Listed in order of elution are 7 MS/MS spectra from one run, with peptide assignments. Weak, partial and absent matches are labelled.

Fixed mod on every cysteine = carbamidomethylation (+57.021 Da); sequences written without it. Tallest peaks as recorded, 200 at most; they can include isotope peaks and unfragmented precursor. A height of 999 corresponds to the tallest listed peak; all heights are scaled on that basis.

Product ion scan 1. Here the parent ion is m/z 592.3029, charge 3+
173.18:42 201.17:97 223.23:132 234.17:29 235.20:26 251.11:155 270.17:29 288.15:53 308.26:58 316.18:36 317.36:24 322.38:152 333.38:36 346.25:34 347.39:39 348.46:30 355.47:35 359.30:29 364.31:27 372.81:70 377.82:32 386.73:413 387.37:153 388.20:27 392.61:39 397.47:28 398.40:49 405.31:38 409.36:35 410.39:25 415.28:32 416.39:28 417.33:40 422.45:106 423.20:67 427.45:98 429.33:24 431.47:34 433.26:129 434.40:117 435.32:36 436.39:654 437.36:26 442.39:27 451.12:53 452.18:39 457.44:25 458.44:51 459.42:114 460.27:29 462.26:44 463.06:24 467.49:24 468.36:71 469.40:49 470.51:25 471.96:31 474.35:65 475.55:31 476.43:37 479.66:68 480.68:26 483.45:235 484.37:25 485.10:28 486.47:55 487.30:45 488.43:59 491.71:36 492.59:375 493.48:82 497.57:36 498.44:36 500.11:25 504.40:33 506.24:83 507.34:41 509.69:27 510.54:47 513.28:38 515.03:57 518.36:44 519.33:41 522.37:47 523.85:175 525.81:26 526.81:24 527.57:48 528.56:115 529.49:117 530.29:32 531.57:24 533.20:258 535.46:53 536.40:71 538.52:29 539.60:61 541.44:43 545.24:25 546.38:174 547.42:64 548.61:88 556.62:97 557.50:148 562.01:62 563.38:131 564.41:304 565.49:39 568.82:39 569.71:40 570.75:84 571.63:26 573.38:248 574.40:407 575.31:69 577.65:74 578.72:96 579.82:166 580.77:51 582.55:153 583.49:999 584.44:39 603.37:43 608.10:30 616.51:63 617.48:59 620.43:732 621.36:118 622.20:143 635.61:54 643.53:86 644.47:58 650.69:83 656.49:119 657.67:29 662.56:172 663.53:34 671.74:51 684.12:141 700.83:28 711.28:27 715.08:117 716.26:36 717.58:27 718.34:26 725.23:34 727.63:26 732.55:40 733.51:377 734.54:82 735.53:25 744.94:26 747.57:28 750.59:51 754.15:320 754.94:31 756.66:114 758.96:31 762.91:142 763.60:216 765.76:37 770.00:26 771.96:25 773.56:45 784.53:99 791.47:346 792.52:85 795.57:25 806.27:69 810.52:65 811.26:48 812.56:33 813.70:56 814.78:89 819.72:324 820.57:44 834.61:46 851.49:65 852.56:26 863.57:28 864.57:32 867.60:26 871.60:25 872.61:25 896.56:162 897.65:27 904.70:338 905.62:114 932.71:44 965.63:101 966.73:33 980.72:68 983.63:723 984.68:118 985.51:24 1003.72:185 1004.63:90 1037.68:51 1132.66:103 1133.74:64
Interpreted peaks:
  347.39 y_3 +TVK
  476.43 y_4 +Q(deam)
  662.56 y_6 +EG
  791.47 y_7 +E
  904.70 y_8 +L
  1003.72 y_9 +V
  1132.66 y_10 +E
  684.12 y_12++ +PH
  762.91 y_14++ +GT
  819.72 y_15++ +I
  251.11 b_2 +HI
  308.26 b_3 +G
  409.36 b_4 +T
  506.24 b_5 +P
  643.53 b_6 +H
  322.38 b_6++
  386.73 b_7++ +E
  871.60 b_8 +V
  436.39 b_8++
  492.59 b_9++ +L
  557.50 b_10++ +E
  622.20 b_11++ +E
  650.69 b_12++ +G
  715.08 b_13++ +Q(deam)
  459.42 y_4-NH3
  427.45 b_8-H2O++
  548.61 b_10-H2O++
  756.66 b_14-H2O++
  223.23 a_2
  460.27 y_4-NH3 13C
  663.53 y_6 13C
  792.52 y_7 13C
  905.62 y_8 13C
  1004.63 y_9 13C
  1133.74 y_10 13C
Putative peptide: HIGTPHEVLEEGQ(deam)TVK
Estimated confidence: 95%

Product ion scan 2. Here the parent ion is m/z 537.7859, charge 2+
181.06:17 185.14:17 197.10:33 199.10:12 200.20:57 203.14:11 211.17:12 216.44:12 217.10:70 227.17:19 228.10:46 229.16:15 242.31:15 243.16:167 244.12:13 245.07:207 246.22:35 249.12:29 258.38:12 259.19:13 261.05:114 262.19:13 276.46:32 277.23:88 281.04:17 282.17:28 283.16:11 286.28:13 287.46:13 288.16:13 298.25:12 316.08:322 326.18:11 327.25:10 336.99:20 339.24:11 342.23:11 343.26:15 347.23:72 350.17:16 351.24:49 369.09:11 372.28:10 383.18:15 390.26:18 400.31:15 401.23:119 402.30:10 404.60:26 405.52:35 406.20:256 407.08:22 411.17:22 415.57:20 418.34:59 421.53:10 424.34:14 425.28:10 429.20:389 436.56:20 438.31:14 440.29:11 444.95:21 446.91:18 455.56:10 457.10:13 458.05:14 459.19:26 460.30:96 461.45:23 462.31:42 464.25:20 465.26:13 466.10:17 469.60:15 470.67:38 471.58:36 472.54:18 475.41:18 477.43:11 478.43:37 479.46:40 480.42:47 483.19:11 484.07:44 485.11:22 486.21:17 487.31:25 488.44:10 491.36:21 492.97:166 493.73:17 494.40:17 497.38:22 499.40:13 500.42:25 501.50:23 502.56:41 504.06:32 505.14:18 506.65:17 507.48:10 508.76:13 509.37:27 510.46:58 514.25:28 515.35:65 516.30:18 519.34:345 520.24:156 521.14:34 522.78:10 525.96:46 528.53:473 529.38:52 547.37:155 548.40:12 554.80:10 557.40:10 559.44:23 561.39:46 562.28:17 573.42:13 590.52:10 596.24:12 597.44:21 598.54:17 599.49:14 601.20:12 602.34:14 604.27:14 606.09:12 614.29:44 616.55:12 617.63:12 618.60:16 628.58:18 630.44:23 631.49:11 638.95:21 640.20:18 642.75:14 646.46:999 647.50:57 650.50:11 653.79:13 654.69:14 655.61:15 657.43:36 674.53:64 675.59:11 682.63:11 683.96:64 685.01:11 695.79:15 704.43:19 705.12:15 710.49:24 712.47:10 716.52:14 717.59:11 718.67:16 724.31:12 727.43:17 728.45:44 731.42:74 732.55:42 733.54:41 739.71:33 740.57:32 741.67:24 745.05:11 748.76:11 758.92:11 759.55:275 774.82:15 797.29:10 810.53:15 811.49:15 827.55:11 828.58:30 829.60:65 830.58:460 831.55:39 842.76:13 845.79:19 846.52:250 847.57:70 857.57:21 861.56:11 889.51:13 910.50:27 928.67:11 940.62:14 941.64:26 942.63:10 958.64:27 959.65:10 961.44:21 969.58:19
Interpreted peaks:
  347.23 y_3 +TVK
  418.34 y_4 +A
  547.37 y_5 +E
  646.46 y_6 +V
  759.55 y_7 +I
  830.58 y_8 +A
  245.07 b_2 +DE
  316.08 b_3 +A
  429.20 b_4 +I
  657.43 b_6 +VE
  728.45 b_7 +A
  829.60 b_8 +T
  941.64 y_9-H2O
  411.17 b_4-H2O
  710.49 b_7-H2O
  910.50 b_9-H2O
  217.10 a_2
  401.23 a_4 or y_4-NH3
  548.40 y_5 13C
  647.50 y_6 13C
  831.55 y_8 13C
  942.63 y_9-H2O 13C
Putative peptide: DEAIVEATVK
Estimated confidence: 99%

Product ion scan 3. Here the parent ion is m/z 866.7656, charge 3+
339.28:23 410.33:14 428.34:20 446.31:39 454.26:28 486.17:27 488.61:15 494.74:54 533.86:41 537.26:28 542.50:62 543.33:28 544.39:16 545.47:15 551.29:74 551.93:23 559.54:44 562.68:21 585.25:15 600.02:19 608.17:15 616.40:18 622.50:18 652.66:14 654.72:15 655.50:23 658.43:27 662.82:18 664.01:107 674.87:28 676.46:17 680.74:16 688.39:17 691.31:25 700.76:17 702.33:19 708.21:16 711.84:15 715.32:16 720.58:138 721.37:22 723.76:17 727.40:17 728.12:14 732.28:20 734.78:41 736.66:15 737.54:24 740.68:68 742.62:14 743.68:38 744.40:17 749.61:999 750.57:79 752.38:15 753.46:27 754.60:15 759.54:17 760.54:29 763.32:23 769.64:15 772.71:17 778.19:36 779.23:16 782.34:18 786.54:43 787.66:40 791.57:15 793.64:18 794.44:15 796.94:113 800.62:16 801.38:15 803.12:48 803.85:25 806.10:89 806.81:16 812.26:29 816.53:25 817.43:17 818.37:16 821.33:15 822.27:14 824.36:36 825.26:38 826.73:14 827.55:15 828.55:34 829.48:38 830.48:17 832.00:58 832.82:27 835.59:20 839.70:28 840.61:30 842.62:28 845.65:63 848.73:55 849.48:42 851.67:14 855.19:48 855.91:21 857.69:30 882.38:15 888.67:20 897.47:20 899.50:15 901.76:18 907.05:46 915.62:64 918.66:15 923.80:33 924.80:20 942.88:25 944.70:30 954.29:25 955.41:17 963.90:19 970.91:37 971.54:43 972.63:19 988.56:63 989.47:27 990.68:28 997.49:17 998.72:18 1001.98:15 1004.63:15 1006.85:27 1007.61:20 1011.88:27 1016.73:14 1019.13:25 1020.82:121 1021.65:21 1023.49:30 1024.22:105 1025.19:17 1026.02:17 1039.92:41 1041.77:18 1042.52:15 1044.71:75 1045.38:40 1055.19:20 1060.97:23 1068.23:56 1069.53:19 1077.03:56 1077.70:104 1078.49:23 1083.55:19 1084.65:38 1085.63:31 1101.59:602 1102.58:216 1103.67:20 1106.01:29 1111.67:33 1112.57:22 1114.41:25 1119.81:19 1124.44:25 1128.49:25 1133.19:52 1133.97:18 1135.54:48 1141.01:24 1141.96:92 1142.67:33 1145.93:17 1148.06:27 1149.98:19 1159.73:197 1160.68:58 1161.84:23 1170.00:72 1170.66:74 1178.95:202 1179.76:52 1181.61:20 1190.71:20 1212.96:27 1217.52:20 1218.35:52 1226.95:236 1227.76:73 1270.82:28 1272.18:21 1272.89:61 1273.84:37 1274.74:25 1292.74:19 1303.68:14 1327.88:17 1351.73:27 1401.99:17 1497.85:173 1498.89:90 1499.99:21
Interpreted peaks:
  446.31 y_4
  658.43 y_6 +VL
  786.54 y_7 +Q
  915.62 y_8 +E
  1044.71 y_9 +E
  1159.73 y_10 +D
  1497.85 y_13 +PQI
  749.61 y_13++
  806.10 y_14++ +I
  1178.95 y_20++
  828.55 b_7
  988.56 b_8 +C
  1101.59 b_9 +I
  664.01 b_11++ +PQ
  720.58 b_12++ +I
  1141.96 b_19++
  1226.95 b_21++ +GL
  428.34 y_4-H2O
  796.94 y_14-H2O++
  1020.82 y_17++ or b_17++
  989.47 b_8 13C
  1102.58 b_9 13C
  1160.68 y_10 13C
  1498.89 y_13 13C
Putative peptide: NQSNDRLCIPQIDEEQVLEGLK
Estimated confidence: 99%

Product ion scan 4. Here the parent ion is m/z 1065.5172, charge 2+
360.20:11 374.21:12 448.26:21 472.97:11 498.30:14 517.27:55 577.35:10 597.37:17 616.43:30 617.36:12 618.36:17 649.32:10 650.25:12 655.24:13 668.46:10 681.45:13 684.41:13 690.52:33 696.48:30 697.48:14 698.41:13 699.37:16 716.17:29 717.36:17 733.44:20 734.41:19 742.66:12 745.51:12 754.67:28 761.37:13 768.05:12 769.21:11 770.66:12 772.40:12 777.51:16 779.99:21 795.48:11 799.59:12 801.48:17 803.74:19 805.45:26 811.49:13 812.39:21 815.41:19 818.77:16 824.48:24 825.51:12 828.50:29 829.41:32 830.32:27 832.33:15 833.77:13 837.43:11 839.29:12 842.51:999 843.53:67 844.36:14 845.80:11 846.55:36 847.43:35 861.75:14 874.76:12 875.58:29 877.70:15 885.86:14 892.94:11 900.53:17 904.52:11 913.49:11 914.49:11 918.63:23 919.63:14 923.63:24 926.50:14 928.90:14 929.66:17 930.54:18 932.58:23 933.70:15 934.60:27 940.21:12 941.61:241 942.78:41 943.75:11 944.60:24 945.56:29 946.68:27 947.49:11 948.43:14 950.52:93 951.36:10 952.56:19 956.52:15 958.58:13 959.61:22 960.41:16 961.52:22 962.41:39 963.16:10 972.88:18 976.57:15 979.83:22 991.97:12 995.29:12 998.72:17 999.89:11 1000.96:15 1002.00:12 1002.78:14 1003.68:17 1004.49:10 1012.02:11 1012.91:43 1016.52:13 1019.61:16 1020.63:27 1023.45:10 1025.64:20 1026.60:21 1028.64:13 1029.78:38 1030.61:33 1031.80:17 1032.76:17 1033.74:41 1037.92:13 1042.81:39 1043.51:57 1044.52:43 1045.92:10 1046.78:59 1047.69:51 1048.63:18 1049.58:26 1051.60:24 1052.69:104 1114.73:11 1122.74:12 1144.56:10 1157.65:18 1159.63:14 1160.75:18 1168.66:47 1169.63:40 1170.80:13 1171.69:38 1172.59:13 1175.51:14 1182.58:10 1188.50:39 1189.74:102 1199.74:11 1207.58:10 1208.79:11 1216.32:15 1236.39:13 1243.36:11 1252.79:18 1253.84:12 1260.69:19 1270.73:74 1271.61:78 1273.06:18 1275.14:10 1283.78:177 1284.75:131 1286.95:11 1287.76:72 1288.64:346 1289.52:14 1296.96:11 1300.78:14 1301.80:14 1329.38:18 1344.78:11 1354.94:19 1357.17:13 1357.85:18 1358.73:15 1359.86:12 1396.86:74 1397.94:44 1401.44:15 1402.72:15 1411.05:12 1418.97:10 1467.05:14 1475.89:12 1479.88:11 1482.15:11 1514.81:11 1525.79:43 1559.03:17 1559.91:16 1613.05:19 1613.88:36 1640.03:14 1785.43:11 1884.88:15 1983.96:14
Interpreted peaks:
  517.27 y_5
  616.43 y_6 +V
  842.51 y_8 +PE
  941.61 y_9 +V
  1168.66 y_11 +VQ
  1283.78 y_12 +D
  1396.86 y_13 +I
  1525.79 y_14 +Q(deam)
  950.52 y_17++ +EMN
  847.43 b_7
  962.41 b_8 +D
  1189.74 b_10 +VQ
  1288.64 b_11 +V
  1613.88 b_14 +PEV
  824.48 y_8-H2O
  923.63 y_9-H2O
  1051.60 y_10-H2O
  1052.69 y_10-NH3
  829.41 b_7-H2O
  945.56 b_8-NH3
  1043.51 b_9-H2O
  1171.69 b_10-H2O
  1270.73 b_11-H2O
  1271.61 b_11-NH3
  617.36 y_6 13C
  843.53 y_8 13C
  942.78 y_9 13C
  1169.63 y_11 13C
  1284.75 y_12 13C
  1289.52 b_11 13C
  1397.94 y_13 13C
Putative peptide: TEEMNQ(deam)IDVQVPEVGDVVK
Estimated confidence: 85%
Lower-ranked matches: TEEMN(deam)QIDVQVPEVGDVVK, 10%

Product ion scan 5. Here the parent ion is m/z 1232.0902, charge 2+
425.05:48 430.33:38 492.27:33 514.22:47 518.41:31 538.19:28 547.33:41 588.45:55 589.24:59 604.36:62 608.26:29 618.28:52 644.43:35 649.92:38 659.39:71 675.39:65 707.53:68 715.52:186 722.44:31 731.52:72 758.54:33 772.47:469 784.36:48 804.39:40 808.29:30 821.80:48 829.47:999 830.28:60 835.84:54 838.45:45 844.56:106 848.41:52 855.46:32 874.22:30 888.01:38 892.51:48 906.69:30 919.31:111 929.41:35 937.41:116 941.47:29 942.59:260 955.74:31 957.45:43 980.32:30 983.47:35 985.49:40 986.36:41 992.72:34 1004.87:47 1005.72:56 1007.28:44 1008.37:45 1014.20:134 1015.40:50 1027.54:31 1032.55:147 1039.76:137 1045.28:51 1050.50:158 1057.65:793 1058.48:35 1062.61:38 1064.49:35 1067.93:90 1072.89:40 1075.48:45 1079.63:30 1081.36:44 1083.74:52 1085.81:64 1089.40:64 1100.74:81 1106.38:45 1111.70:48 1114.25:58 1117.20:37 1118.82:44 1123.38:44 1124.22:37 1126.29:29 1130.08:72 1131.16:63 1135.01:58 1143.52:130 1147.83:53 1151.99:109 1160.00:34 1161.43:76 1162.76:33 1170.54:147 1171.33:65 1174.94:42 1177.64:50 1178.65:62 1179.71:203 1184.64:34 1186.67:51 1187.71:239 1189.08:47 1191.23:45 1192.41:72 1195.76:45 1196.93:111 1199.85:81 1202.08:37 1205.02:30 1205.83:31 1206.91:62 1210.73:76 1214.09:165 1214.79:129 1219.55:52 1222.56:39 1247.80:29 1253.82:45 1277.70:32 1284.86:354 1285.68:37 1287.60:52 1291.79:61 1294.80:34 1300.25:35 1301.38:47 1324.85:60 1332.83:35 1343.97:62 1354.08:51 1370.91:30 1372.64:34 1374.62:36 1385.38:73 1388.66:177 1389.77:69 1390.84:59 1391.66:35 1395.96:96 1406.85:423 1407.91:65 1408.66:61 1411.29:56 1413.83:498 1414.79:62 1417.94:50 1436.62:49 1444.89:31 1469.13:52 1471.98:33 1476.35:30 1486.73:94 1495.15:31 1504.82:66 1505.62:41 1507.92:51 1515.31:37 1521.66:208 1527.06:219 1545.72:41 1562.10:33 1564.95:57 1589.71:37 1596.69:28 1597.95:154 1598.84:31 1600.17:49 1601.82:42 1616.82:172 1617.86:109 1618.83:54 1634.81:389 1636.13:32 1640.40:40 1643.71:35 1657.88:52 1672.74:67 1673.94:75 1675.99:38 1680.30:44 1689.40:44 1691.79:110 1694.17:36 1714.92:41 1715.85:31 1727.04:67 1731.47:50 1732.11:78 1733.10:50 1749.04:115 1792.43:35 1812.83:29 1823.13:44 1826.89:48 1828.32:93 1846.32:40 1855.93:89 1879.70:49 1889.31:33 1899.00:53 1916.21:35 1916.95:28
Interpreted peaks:
  430.33 y_4
  715.52 y_7 +PGM
  772.47 y_8 +G
  829.47 y_9 +G
  942.59 y_10 +I
  1057.65 y_11 +D
  1284.86 y_13 +NI
  1413.83 y_14 +E
  1527.06 y_15 +I
  1597.95 y_16 +A
  1727.04 y_17 +E
  1855.93 y_18 +E
  608.26 b_5
  937.41 b_8 +EEA
  1050.50 b_9 +I
  1179.71 b_10 +E
  1406.85 b_12 +NI
  1521.66 b_13 +D
  1634.81 b_14 +I
  1691.79 b_15 +G
  1187.71 b_22++
  848.41 b_7-H2O
  1032.55 b_9-H2O
  1388.66 b_12-H2O
  1616.82 b_14-H2O
  838.45 a_7
  830.28 y_9 13C
  1058.48 y_11 13C
  1285.68 y_13 13C
  1407.91 b_12 13C
  1414.79 y_14 13C
  1598.84 y_16 13C
  1617.86 b_14-H2O 13C
Putative peptide: EDVTYEEAIENIDIGGPGMLRAA
Estimated confidence: 99%

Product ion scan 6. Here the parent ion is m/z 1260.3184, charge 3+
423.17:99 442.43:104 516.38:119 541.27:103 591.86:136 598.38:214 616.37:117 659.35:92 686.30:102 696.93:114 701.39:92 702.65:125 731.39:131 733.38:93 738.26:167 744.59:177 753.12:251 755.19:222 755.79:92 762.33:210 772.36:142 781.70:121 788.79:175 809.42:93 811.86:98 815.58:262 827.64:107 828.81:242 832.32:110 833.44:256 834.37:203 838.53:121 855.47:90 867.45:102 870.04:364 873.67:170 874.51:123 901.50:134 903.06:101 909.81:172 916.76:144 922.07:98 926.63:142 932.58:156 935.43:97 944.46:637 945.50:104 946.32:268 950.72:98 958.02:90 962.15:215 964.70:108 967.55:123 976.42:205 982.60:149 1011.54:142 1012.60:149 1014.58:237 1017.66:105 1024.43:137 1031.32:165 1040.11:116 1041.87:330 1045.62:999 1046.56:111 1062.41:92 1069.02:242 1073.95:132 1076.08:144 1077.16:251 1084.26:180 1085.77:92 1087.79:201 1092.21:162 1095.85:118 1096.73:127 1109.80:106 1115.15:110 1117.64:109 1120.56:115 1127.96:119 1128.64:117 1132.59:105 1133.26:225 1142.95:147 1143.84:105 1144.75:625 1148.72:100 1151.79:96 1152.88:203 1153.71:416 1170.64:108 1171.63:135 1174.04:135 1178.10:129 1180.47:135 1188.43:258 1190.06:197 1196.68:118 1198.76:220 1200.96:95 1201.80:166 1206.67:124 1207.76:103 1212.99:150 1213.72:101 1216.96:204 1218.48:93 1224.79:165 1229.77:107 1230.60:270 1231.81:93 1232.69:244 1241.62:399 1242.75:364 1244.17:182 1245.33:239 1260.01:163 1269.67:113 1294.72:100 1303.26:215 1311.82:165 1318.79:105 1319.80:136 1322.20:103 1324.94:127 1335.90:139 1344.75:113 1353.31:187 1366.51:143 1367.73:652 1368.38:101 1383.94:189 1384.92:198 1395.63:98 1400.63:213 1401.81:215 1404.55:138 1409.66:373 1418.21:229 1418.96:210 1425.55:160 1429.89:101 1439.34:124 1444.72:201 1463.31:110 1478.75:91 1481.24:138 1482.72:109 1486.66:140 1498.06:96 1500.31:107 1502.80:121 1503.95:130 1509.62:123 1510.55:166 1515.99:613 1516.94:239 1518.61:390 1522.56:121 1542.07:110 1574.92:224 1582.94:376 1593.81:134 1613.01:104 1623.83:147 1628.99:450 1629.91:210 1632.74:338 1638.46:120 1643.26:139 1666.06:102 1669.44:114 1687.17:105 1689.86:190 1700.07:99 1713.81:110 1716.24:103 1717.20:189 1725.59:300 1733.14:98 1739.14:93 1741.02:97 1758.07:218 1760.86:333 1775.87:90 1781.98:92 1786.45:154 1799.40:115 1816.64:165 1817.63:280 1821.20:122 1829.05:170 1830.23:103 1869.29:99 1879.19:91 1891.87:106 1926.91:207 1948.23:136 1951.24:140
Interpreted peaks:
  516.38 y_5
  744.59 y_7 +EV
  873.67 y_8 +E
  944.46 y_9 +A
  1045.62 y_10 +T
  1144.75 y_11 +V
  1401.81 y_13 +QE
  1515.99 y_14 +N
  1628.99 y_15 +L
  1758.07 y_16 +E
  1829.05 y_17 +A
  964.70 y_18++ +V
  1014.58 b_10
  870.04 b_17++
  1951.24 b_19 +LV
  1367.73 b_26++
  1518.61 b_29++ +TAE
  1582.94 b_30++ +E
  1632.74 b_31++ +V
  1760.86 b_34++ +NAA
  1741.02 y_16-NH3
  926.63 b_18++ or y_9-H2O
  874.51 y_8 13C
  945.50 y_9 13C
  1046.56 y_10 13C
  1516.94 y_14 13C
  1629.91 y_15 13C
  1830.23 y_17 13C
Putative peptide: LN(deam)GGAM(ox)RVPTPNVSLVDLVAELNQEVTAEEVNAALK
Estimated confidence: 80%
Lower-ranked matches: LNGGAM(ox)RVPTPN(deam)VSLVDLVAELNQEVTAEEVNAALK, 10%

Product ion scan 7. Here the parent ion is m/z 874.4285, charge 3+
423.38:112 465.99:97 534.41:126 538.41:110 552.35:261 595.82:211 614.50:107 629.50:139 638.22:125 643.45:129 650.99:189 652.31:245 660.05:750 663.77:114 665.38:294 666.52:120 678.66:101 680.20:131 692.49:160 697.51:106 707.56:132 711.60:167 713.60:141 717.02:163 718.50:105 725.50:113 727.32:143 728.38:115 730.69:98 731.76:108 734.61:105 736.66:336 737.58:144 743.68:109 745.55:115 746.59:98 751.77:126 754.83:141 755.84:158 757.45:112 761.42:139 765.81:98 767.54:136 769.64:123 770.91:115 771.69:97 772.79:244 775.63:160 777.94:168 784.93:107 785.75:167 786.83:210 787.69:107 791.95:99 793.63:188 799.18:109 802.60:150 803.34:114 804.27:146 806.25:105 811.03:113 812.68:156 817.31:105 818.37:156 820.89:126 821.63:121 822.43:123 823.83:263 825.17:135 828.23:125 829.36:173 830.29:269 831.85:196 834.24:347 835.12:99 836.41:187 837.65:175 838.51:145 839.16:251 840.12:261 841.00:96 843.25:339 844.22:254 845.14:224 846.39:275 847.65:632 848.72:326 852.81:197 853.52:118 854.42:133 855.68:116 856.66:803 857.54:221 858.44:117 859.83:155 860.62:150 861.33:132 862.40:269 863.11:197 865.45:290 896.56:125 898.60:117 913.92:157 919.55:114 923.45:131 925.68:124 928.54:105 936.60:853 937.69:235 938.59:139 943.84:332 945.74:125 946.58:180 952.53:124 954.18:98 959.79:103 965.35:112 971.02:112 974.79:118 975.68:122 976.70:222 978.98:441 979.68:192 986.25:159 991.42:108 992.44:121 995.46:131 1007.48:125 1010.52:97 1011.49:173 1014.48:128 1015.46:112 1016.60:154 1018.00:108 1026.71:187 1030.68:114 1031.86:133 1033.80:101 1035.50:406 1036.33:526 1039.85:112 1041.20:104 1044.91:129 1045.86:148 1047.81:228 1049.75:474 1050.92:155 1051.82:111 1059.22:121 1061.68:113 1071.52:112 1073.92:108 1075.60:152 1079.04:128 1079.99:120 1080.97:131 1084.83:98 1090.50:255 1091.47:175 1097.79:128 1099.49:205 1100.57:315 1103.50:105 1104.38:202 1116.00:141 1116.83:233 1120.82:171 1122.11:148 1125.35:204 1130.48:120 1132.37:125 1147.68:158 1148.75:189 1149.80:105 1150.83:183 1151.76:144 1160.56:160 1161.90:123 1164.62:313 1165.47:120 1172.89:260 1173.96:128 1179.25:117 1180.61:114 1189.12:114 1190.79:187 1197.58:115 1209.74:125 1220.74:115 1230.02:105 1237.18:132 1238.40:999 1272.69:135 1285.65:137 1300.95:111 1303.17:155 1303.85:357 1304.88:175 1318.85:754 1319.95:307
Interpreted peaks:
  423.38 y_3 +EFK
  552.35 y_4 +E
  665.38 y_5 +L
  865.45 y_7 +EA
  936.60 y_8 +A
  1049.75 y_9 +L
  1150.83 y_10 +T
  1318.85 y_12 +PA
  660.05 y_12++
  1104.38 y_20++
  1075.60 b_9
  1303.85 b_11 +DL
  943.84 b_17++
  978.98 b_18++ +A
  1035.50 b_19++ +L
  1164.62 b_21++ +EE
  1238.40 b_22++ +F
  736.66 y_6 or b_13++
  666.52 y_5 13C
  937.69 y_8 13C
  1050.92 y_9 13C
  1151.76 y_10 13C
  1304.88 b_11 13C
  1319.95 y_12 13C
Putative peptide: EERM(ox)EN(deam)GIVDLPATLAEALEEFK
Estimated confidence: 80%
Lower-ranked matches: EER(cit)M(ox)ENGIVDLPATLAEALEEFK, 5%

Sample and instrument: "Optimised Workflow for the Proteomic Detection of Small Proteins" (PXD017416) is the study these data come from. The origin of the sample is Bacillus subtilis subsp. subtilis str. 168. The sample: strain: 168 trp+; material: cells (intracellular proteins); extract: Lys-C digest; method: LTQ Orbitrap Elite, CID. Fragmented by CID. MS2 resolution: low (0.5 m/z tolerance).